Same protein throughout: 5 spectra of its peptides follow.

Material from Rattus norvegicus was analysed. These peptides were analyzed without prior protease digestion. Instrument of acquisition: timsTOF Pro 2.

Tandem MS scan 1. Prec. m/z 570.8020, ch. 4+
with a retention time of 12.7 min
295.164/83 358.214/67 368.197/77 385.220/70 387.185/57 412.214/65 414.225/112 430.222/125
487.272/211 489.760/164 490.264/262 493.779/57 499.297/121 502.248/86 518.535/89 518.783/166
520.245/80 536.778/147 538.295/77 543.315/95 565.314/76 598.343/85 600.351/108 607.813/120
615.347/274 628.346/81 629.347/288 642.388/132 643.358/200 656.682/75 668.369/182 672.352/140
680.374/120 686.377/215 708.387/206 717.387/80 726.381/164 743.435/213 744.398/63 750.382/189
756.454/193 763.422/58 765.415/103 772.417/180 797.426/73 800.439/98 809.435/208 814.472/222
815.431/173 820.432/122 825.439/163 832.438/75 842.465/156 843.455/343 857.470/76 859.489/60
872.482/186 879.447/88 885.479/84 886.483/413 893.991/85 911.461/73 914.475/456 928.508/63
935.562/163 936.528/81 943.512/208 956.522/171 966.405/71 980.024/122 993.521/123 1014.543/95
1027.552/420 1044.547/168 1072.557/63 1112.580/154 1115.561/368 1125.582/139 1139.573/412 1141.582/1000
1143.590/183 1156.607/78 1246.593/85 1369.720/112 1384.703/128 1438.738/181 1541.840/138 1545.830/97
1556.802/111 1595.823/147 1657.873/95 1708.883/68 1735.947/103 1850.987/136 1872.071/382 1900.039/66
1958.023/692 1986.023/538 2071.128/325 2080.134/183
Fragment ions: y2 (295.164) | y6 (708.387) | y7 (809.435) | y13 (1438.738) | y17 (1850.987) | y19 (2080.134) | b4 (430.222) | b6 (686.377) | b8 (842.465) | b9 (943.512) | b10 (1072.557) | b10++ (536.778) | b11 (1143.590) | b12++ (607.813) | b13++ (672.352) | b19 (1986.023) | b19++ (993.521) | b4-H2O (412.214) | b6-H2O (668.369) | b7-NH3 (726.381) | b8-NH3 (825.439) | b11-H2O (1125.582) | a8 (814.472) | a10 (1044.547) | a19 (1958.023) | int(GVTE) (387.185) | int(KEGV) (414.225)
Peptide candidates: {"AEKTKQGVTEAAEKTKEGVLY": "99%"}

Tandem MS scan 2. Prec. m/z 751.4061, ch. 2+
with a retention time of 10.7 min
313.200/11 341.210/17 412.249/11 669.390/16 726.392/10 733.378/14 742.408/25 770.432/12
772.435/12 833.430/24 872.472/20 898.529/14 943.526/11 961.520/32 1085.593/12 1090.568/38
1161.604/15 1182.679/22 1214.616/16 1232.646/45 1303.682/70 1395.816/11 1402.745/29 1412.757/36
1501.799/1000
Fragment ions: y8 (833.430) | y9 (961.520) | y10 (1090.568) | y11 (1161.604) | y12 (1232.646) | y13 (1303.682) | y14 (1402.745) | b4 (341.210) | b5 (412.249) | b7 (669.390) | b8 (770.432) | b9 (898.529) | b12 (1182.679) | b14 (1412.757) | y9-H2O (943.526) | y12-H2O (1214.616) | precursor-H2O++ (742.408) | precursor (1501.799)
Peptide candidates: {"VVAAAEKTKQGVTEA": "99%"}

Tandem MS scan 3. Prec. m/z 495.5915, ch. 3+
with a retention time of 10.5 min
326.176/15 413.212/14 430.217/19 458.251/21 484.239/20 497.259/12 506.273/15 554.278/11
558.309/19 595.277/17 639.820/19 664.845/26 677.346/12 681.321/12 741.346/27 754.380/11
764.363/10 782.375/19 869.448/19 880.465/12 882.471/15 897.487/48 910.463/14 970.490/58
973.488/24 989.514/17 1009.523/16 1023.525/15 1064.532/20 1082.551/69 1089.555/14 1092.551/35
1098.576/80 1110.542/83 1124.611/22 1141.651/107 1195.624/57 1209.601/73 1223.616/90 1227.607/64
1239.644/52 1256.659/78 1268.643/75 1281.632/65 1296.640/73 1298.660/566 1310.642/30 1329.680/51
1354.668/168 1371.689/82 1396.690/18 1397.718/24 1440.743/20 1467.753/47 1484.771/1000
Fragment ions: y3 (326.176) | y4 (413.212) | y5 (484.239) | y7 (741.346) | y8 (869.448) | y9 (970.490) | y10 (1098.576) | y11 (1227.607) | y12 (1298.660) | y13 (1397.718) | b12 (1296.640) | y6-NH3 (595.277) | y11-H2O (1209.601) | y12-NH3 (1281.632) | b5-H2O (497.259) | b12-H2O++ (639.820) | a12 (1268.643) | precursor (1484.771)
Peptide candidates: {"SVAEKTKEQASHLG": "99%"}

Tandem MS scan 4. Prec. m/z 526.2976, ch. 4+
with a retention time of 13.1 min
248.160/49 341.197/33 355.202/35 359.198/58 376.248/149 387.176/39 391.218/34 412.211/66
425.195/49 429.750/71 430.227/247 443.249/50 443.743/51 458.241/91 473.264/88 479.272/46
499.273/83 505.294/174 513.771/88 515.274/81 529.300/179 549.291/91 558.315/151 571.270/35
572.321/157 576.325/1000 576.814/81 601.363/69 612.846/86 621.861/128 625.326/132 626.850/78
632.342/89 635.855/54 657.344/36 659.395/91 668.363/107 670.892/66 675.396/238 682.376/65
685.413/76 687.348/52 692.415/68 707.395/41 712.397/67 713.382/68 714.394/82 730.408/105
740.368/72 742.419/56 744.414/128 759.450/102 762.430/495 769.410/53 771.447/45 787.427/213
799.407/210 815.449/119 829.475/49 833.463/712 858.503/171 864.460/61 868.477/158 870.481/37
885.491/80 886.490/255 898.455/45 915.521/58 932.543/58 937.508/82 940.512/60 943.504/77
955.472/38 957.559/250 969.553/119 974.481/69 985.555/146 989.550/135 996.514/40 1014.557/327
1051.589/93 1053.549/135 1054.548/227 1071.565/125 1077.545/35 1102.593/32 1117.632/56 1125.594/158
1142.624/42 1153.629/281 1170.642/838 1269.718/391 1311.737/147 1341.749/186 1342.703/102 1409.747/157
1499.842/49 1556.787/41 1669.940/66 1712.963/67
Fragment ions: y2 (248.160) | y3 (376.248) | y4 (505.294) | y5 (576.325) | y6 (675.396) | y7 (762.430) | y8 (833.463) | y9 (932.543) | y10 (989.550) | y11 (1117.632) | y16++ (815.449) | y20+++ (668.363) | b5 (473.264) | b6 (601.363) | b7 (730.408) | b8 (787.427) | b9 (886.490) | b9++ (443.743) | b10 (985.555) | b12 (1170.642) | b13 (1269.718) | b14++ (670.892) | b15++ (714.394) | y5-H2O (558.315) | y7-H2O (744.414) | y9-NH3 (915.521) | y9-NH3++ (458.241) | y15-H2O++ (742.419) | y17-H2O (1712.963) | b4-NH3 (355.202) | b7-H2O (712.397) | b7-NH3 (713.382) | b8-H2O (769.410) | b9-H2O (868.477) | b12-NH3 (1153.629) | b12-H2O++ (576.814) | b13-NH3++ (626.850) | b15-H2O (1409.747) | b20-H2O++ (969.553) | a9 (858.503) | a10 (957.559) | precursor++ (1051.589) | int(AEKT) (430.227)
Peptide candidates: {"VGSKTKEGVVQGVASVAEKTK": "99%"}

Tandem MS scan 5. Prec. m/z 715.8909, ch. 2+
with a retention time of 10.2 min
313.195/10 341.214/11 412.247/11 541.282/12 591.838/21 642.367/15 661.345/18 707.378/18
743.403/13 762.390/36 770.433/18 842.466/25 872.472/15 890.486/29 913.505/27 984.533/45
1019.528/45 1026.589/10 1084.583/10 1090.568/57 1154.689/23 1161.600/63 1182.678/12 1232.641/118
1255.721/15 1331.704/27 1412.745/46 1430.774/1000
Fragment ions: y6 (661.345) | y7 (762.390) | y8 (890.486) | y9 (1019.528) | y10 (1090.568) | y11 (1161.600) | y12 (1232.641) | y13 (1331.704) | b4 (341.214) | b5 (412.247) | b6 (541.282) | b8 (770.433) | b10 (1026.589) | b12 (1182.678) | b12++ (591.838) | b13++ (642.367) | y8-H2O (872.472) | a12 (1154.689) | precursor-NH3++ (707.378) | precursor (1430.774)
Peptide candidates: {"VVAAAEKTKQGVTE": "99%"}

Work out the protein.
Beta-synuclein (Sncb, Q63754).

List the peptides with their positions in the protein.
VVAAAEKTKQGVTE (15-28), VVAAAEKTKQGVTEA (15-29), AEKTKQGVTEAAEKTKEGVLY (19-39), VGSKTKEGVVQGVASVAEKTK (40-60), SVAEKTKEQASHLG (54-67).

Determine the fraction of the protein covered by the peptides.
53 of 137 residues; coverage 39%.